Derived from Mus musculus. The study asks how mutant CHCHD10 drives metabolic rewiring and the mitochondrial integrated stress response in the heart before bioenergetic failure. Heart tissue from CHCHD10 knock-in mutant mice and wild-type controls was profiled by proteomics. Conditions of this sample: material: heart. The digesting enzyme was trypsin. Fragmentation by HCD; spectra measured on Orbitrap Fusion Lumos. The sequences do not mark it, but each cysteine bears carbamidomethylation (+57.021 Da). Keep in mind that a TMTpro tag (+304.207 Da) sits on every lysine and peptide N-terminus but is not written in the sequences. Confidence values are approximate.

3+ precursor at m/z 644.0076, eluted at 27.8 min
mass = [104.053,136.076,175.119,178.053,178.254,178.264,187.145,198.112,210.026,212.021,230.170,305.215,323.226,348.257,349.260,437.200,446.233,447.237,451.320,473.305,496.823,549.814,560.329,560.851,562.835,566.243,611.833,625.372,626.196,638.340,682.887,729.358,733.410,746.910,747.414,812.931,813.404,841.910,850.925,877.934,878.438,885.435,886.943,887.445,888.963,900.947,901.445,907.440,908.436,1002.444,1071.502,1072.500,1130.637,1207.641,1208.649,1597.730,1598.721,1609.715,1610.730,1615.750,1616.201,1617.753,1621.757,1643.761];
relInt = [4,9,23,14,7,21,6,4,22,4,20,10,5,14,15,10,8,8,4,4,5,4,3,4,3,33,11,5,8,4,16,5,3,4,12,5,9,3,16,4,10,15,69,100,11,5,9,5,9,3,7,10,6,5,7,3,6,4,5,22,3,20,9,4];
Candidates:
* PASKQEDEMMR (99%)
Monoisotopic mass: 1928.9945 Da; Error: +3.3 ppm; Share of listed intensity explained: 21%; Species: Mus musculus; Precursor neutral mass: 1929.001 Da; Order not shown by the fragments: P1-A2
Fragment ions:
m/z 104.053: immonium M
m/z 175.119: y1+
m/z 305.215: cleaved tag
m/z 437.200: y3+
m/z 473.305: b2+
m/z 496.823: b4++
m/z 560.329: b3+
m/z 560.851: b5++
m/z 566.243: y4+
m/z 625.372: b6++
m/z 682.887: b7++
m/z 729.358: y9++
m/z 747.414: b8++
m/z 812.931: b9++
m/z 878.438: b10++